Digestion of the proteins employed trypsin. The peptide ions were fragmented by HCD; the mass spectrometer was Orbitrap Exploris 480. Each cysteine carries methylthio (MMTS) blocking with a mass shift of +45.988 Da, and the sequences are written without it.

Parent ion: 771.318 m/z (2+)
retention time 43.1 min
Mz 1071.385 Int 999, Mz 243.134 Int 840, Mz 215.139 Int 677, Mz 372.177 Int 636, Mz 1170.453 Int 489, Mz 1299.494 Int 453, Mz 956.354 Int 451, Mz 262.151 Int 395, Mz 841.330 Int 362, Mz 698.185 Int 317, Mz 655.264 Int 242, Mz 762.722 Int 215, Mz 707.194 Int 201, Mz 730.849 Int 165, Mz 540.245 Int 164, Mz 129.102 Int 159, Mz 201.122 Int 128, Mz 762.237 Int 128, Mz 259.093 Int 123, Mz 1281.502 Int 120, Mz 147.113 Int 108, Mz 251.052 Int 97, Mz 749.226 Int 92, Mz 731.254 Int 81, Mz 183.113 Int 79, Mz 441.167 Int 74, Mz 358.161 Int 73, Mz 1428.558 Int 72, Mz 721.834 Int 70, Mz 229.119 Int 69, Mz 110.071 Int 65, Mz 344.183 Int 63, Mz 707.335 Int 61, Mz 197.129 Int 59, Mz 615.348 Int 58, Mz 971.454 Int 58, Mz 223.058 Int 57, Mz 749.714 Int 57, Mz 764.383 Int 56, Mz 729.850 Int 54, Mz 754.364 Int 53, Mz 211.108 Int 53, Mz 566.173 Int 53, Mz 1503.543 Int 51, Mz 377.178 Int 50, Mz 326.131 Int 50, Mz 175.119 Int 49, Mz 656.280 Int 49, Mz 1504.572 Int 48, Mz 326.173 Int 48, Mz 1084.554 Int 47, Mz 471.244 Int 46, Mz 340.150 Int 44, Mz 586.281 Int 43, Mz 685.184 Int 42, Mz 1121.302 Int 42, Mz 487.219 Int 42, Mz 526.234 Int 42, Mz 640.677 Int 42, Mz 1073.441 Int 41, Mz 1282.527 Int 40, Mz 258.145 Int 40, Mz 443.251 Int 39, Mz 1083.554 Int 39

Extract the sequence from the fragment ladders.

Taking the precursor at m/z 771.318 with its charge of 2+, we get a neutral mass of 1540.621 Da.

Series: y; read from: C-terminus; start: water plus a proton (19.018):
y1 175.119: +156.101 = R
y2 262.151: +87.032 = S
y3 377.178: +115.027 = D
y4 540.245: +163.067 = Y
y5 655.264: +115.019 = D
y ion 841.330: +186.066 = possibly W, or A + D, or E + G (order not shown)
y ion 956.354: +115.024 = D
y ion 1071.385: +115.031 = D
y ion 1170.453: +99.068 = V
y ion 1299.494: +129.041 = E
Subtracting the last y ion from MH+: 242.13 = possibly E + L/I, or K + N (order not shown)

b series, read from the N-terminus, beginning at a proton (1.007):
b2 243.134: +242.127 = possibly E + L/I, or K + N (order not shown)
b3 372.177: +129.043 = E
b4 471.244: +99.067 = V

Putting the steps together: {242.127}EVDD{186.066}DYDSR. This is not a full sequence.

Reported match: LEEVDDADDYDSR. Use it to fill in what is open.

LE accounts for the 242.127 gap (calc. 242.127).
AD accounts for the 186.066 gap (calc. 186.064).
Total: 1540.617 Da calculated, 1540.621 Da from the precursor.

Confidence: firm
Assignments: {"y1": 175.119, "y2": 262.151, "y3": 377.178, "y4": 540.245, "y5": 655.264, "y7": 841.330, "y8": 956.354, "y9": 1071.385, "y10": 1170.453, "y11": 1299.494, "b2": 243.134, "b3": 372.177, "b4": 471.244, "a2": 215.139, "a3": 344.183, "a4": 443.251, "internal-EV-CO": 201.122, "internal-EV-H2O": 211.108, "internal-EV": 229.119, "internal-EE": 259.093, "internal-EEV-H2O": 340.150, "internal-EEV": 358.161}